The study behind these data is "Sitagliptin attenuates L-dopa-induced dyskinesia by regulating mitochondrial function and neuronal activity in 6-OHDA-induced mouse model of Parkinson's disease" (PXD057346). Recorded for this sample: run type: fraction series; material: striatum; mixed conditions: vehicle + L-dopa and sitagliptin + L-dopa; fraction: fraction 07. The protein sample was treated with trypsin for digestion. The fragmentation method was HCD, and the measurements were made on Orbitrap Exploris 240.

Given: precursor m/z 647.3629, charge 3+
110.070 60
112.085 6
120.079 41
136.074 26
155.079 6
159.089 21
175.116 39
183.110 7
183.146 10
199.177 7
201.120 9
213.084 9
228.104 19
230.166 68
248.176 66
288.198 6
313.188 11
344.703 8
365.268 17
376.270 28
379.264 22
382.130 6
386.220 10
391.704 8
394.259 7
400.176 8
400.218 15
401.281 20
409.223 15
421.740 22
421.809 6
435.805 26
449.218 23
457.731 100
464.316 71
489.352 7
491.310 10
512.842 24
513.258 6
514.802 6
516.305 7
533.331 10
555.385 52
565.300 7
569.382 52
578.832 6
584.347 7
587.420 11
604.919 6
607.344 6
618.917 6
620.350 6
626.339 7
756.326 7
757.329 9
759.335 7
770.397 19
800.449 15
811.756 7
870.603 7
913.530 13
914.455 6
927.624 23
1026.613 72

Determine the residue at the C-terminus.
Arginine (R).

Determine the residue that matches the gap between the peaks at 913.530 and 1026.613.
Peak-to-peak difference 113.083; matches leucine or isoleucine (L/I), residue mass 113.084.

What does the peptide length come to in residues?
Number of residues: 14.

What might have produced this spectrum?
- (+229.16)-FRHEN(+0.98)IIGINDIIR - secure

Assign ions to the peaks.
457.73 (b5++); 1026.61 (y9); 230.17 (intact tag); 110.07 (imm(H)); 120.08 (imm(F)); 175.12 (y1); 449.22 (b5-NH3++); 401.28 (y3); 770.40 (b11++); 400.22 (b4++); 800.45 (y7); 913.53 (y8); 533.33 (b2); 391.70 (b4-NH3++); 400.18 (internal GIND); 516.31 (y4); 914.46 (b5); 288.20 (y2); 382.13 (internal HEN(+0.98)); 112.09 (imm(R-NH3))

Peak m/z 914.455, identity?
Ion: b5. m/z: 914.455. Corresponds to the first 5 residues (FRHEN), charge 1+.

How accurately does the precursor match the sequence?
By calculation the m/z is 647.3687, which means an error of -8.9 ppm.